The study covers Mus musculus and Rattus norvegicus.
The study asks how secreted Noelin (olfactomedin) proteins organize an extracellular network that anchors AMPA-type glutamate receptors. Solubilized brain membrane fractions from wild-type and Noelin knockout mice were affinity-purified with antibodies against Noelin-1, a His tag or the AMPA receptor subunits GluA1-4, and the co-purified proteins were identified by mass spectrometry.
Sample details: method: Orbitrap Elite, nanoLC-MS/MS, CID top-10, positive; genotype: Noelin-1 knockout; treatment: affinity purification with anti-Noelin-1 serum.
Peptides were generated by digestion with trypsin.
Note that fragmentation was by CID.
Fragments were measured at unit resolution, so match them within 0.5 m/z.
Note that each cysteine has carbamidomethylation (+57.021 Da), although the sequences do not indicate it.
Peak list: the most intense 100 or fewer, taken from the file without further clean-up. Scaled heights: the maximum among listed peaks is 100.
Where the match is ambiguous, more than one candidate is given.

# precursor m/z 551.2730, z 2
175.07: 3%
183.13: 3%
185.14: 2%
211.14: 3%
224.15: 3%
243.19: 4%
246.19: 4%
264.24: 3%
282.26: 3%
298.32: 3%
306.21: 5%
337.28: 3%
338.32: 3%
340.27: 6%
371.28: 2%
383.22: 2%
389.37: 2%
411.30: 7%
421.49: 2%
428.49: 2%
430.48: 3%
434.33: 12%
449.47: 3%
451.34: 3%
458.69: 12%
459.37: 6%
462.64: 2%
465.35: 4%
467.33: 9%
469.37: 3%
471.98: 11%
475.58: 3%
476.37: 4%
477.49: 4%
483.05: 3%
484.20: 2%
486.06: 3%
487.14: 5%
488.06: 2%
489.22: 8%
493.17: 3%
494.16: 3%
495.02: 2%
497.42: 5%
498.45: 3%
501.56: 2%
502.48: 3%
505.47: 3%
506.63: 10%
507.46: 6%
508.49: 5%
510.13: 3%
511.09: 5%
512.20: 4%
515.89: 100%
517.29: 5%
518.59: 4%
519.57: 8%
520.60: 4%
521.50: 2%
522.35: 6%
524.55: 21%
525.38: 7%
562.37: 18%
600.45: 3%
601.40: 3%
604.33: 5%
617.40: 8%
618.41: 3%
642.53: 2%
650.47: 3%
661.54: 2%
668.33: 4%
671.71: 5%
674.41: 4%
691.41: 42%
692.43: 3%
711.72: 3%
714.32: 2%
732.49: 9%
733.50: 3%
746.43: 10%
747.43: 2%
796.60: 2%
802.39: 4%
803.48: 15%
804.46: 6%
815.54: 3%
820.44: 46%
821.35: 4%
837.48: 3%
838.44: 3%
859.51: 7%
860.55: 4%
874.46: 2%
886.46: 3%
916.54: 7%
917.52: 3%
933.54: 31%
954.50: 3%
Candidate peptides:
- APLEEQQMR (firm)
PTMs: none
Chemical formula: C45H76N14O16S
Calculated monoisotopic mass: 1100.5284 Da
Precursor mass error: +2.7 ppm
Explained intensity: 50%
Bonds covered: 7 of 8
Order not fixed by the main ion series: M8-R9
Interpreted peaks:
mz,ion
306.21,y2+
434.33,y3+
562.37,y4+
691.41,y5+
820.44,y6+
933.54,y7+
467.33,y7++
515.89,y8++
282.26,b3+
411.30,b4+
668.33,b6+
674.41,y5-NH3+
802.39,y6-H2O+
803.48,y6-NH3+
916.54,y7-NH3+
264.24,b3-H2O+
522.35,b5-H2O+
650.47,b6-H2O+
692.43,y5+ iso1
804.46,y6-NH3+ iso1
821.35,y6+ iso1
917.52,y7-NH3+ iso1